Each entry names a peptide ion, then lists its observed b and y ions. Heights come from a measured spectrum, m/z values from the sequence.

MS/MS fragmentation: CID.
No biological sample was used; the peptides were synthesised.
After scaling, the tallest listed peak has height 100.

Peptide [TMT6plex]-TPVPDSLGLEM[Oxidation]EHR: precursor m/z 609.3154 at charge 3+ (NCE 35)
> 312.178 = 4 = y2
> 331.218 = 2 = b1
> 359.153 = 2 = y5++
> 415.695 = 3 = y6++
> 441.220 = 2 = y3
> 444.206 = 8 = y7++
> 500.748 = 4 = y8++
> 527.339 = 28 = b3
> 544.264 = 12 = y9++
> 588.256 = 100 = y4
> 650.304 = 7 = y11++
> 699.838 = 2 = y12++
> 717.298 = 12 = y5
> 739.419 = 10 = b5
> 748.364 = 2 = y13++
> 826.451 = 16 = b6
> 830.383 = 7 = y6
> 887.404 = 18 = y7
> 939.535 = 4 = b7
> 996.556 = 6 = b8
> 1000.488 = 1 = y8
> 1109.640 = 1 = b9

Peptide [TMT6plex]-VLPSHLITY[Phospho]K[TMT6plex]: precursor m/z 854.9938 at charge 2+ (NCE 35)
> 329.239 = 53 = b1
> 376.276 = 28 = y1
> 438.779 = 2 = b6++
> 442.323 = 100 = b2
> 473.764 = 77 = y5++
> 495.321 = 2 = b7++
> 539.375 = 6 = b3
> 542.294 = 4 = y6++
> 585.810 = 6 = y7++
> 619.305 = 20 = y2
> 626.407 = 18 = b4
> 634.336 = 18 = y8++
> 667.360 = 1 = b9++
> 690.878 = 43 = y9++
> 720.353 = 42 = y3
> 763.466 = 25 = b5
> 833.437 = 64 = y4
> 876.550 = 23 = b6
> 946.521 = 20 = y5
> 989.635 = 25 = b7
> 1083.580 = 16 = y6
> 1090.682 = 5 = b8
> 1170.612 = 31 = y7
> 1267.665 = 100 = y8
> 1333.712 = 8 = b9
> 1380.749 = 17 = y9

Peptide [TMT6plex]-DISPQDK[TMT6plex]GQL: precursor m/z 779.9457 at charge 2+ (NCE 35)
> 345.197 = 37 = b1
> 458.281 = 21 = b2
> 507.793 = 3 = y7++
> 545.313 = 34 = b3
> 607.851 = 2 = y9++
> 621.858 = 18 = b7++
> 650.369 = 14 = b8++
> 674.440 = 100 = y4
> 714.398 = 59 = b9++
> 770.425 = 15 = b5
> 789.467 = 7 = y5
> 885.452 = 98 = b6
> 917.525 = 3 = y6
> 1014.578 = 58 = y7
> 1101.610 = 38 = y8
> 1214.694 = 20 = y9

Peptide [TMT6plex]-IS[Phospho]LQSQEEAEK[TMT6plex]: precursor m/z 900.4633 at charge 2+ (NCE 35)
> 343.254 = 33 = b1
> 376.276 = 67 = y1
> 505.318 = 22 = y2
> 510.253 = 11 = b2
> 525.269 = 67 = y7++
> 576.355 = 67 = y3
> 623.337 = 22 = b3
> 705.398 = 44 = y4
> 751.395 = 67 = b4
> 834.441 = 44 = y5
> 962.499 = 22 = y6
> 1049.531 = 100 = y7
> 1177.590 = 67 = y8
> 1224.571 = 33 = b8
> 1290.674 = 78 = y9
> 1295.608 = 11 = b9
> 1424.651 = 33 = b10
> 1457.672 = 22 = y10

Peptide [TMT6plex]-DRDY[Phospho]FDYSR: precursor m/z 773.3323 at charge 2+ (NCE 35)
> 262.151 = 2 = y2
> 345.197 = 30 = b1
> 425.214 = 96 = y3
> 501.298 = 7 = b2
> 523.187 = 2 = y7++
> 540.241 = 4 = y4
> 561.229 = 7 = b6++
> 601.237 = 10 = y8++
> 616.325 = 39 = b3
> 642.760 = 4 = b7++
> 686.276 = 8 = b8++
> 687.310 = 4 = y5
> 930.339 = 51 = y6
> 1006.423 = 5 = b5
> 1045.366 = 8 = y7
> 1121.450 = 100 = b6
> 1201.467 = 27 = y8
> 1284.514 = 3 = b7
> 1371.546 = 6 = b8

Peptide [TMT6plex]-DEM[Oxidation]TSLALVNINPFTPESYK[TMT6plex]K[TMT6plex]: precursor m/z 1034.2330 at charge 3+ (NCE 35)
> 345.197 = 3 = b1
> 376.276 = 3 = y1
> 474.240 = 3 = b2
> 492.318 = 12 = y4++
> 605.366 = 25 = y6++
> 621.275 = 3 = b3
> 655.890 = 12 = y7++
> 722.323 = 3 = b4
> 733.534 = 6 = y2
> 777.950 = 91 = y9++
> 809.355 = 6 = b5
> 834.972 = 25 = y10++
> 891.514 = 19 = y11++
> 896.597 = 6 = y3
> 922.439 = 12 = b6
> 948.535 = 22 = y12++
> 983.629 = 6 = y4
> 993.476 = 34 = b7
> 998.069 = 19 = y13++
> 1054.611 = 9 = y14++
> 1090.130 = 12 = y15++
> 1106.560 = 22 = b8
> 1146.672 = 3 = y16++
> 1190.188 = 6 = y17++
> 1205.629 = 28 = b9
> 1209.724 = 100 = y6
> 1240.712 = 6 = y18++
> 1310.772 = 19 = y7
> 1319.671 = 16 = b10
> 1363.212 = 9 = b20++
> 1378.751 = 6 = y20++
> 1432.755 = 22 = b11
> 1457.840 = 6 = y8
> 1546.798 = 34 = b12
> 1554.893 = 56 = y9
> 1668.936 = 22 = y10
> 1782.020 = 3 = y11
> 1891.967 = 6 = b15
> 1896.063 = 6 = y12

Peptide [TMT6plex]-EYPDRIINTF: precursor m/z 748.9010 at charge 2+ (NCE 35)
> 267.134 = 6 = y2
> 359.213 = 45 = b1
> 381.177 = 2 = y3
> 445.732 = 25 = b5++
> 488.267 = 4 = y8++
> 494.261 = 25 = y4
> 502.274 = 9 = b6++
> 522.276 = 47 = b2
> 558.816 = 25 = b7++
> 569.798 = 2 = y9++
> 607.345 = 11 = y5
> 615.838 = 38 = b8++
> 619.329 = 6 = b3
> 666.361 = 100 = b9++
> 734.356 = 91 = b4
> 763.446 = 100 = y6
> 878.473 = 4 = y7
> 890.457 = 8 = b5
> 975.526 = 68 = y8
> 1003.541 = 6 = b6
> 1116.625 = 9 = b7
> 1138.589 = 53 = y9
> 1230.668 = 8 = b8

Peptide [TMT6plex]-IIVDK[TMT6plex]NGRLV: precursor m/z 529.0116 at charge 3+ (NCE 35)
> 231.170 = 2 = y2
> 343.254 = 11 = b1
> 444.293 = 2 = y4
> 456.338 = 8 = b2
> 458.301 = 100 = y6++
> 514.349 = 13 = b5++
> 515.814 = 3 = y7++
> 555.407 = 3 = b3
> 558.336 = 1 = y5
> 565.348 = 8 = y8++
> 571.371 = 7 = b6++
> 599.882 = 7 = b7++
> 621.890 = 26 = y9++
> 670.434 = 41 = b4

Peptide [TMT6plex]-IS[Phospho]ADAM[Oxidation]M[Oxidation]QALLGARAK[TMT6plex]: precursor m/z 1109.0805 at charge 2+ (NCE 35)
> 696.317 = 3 = b4
> 731.473 = 2 = y5
> 761.426 = 1 = y12++
> 844.557 = 1 = y6
> 921.446 = 1 = b15++
> 1028.678 = 100 = y8
> 1061.425 = 43 = b7
> 1521.844 = 3 = y12

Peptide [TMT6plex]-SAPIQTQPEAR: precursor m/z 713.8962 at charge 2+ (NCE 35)
> 246.156 = 28 = y2
> 317.202 = 23 = b1
> 351.182 = 1 = y6++
> 375.199 = 4 = y3
> 388.239 = 28 = b2
> 471.754 = 1 = y8++
> 472.251 = 17 = y4
> 485.292 = 7 = b3
> 520.280 = 4 = y9++
> 555.799 = 3 = y10++
> 598.376 = 21 = b4
> 600.310 = 11 = y5
> 701.358 = 17 = y6
> 726.435 = 13 = b5
> 827.482 = 9 = b6
> 829.416 = 9 = y7
> 942.500 = 5 = y8
> 955.541 = 52 = b7
> 1039.553 = 100 = y9
> 1110.590 = 16 = y10
> 1181.636 = 39 = b9
> 1252.673 = 13 = b10